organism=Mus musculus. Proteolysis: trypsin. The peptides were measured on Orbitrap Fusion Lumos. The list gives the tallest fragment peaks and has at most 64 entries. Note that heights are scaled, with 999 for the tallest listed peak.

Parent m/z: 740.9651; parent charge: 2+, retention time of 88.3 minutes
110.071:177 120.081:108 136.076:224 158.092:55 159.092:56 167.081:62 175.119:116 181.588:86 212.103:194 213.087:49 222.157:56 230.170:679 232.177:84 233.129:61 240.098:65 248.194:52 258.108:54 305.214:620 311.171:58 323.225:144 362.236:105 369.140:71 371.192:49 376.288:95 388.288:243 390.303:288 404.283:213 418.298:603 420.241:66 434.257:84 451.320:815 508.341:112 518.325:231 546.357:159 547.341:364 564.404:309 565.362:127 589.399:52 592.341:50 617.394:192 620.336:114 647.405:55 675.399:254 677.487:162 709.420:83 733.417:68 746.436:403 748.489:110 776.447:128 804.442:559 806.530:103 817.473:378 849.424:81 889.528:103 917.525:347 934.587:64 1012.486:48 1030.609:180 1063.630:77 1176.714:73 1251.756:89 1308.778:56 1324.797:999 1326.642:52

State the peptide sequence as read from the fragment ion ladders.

The precursor ion at m/z 740.9651 carries charge 2+, so its neutral mass is 1479.916 Da.

y series, read from the C-terminus, beginning at water plus a proton (19.018):
y1 451.320: +432.302 = K(+304.21)
y2 564.404: +113.084 = L/I
y3 677.487: +113.083 = L/I
y4 806.530: +129.043 = E
y5 934.587: +128.057 = Q
y6 1063.630: +129.043 = E
Last y -> MH+ (whole peptide): 417.29 = L/I with the terminal +304.21

b series, N-terminal end first, starting from the mass of a proton (1.007):
b1 418.298: +417.291 = L/I with the terminal +304.21
b2 547.341: +129.043 = E
b3 675.399: +128.058 = Q
b4 804.442: +129.043 = E
b5 917.525: +113.083 = L/I
b6 1030.609: +113.084 = L/I
Last b ion to MH+ minus water: 432.30 = K(+304.21)

The peptide comes out as (tmtpro)-LEQELLK(tmtpro), calculated mass 1479.916 Da. The ladders do not distinguish L from I.

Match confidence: probable, 95%
Peak labels: y1 = 451.320, cleaved tag = 305.214, b1 = 418.298, b4 = 804.442, b2 = 547.341, b5 = 917.525, y2 = 564.404, a1 = 390.303, b3 = 675.399, b6 = 1030.609, y3 = 677.487, a4 = 776.447, a5 = 889.528, y4 = 806.530, y6 = 1063.630, y5 = 934.587, a3 = 647.405, int. QEL = 371.192